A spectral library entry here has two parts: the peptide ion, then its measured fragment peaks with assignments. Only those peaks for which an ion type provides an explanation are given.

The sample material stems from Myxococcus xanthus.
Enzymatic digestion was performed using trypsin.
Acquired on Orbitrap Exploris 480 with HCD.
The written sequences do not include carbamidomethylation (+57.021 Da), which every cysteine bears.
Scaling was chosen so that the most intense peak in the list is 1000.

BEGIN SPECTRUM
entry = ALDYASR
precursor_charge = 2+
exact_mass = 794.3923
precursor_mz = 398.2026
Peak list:
251.102   61 "internal-DY-CO"
262.152   31 "y2"
279.097   34 "internal-DY"
300.156   57 "b3"
316.161   36 "y3-NH3"
333.188   145 "y3"
350.135   20 "internal-DYA"
496.251   389 "y4"
611.278   1000 "y5"
724.365   52 "y6"
END SPECTRUM
Estimated confidence: 0.99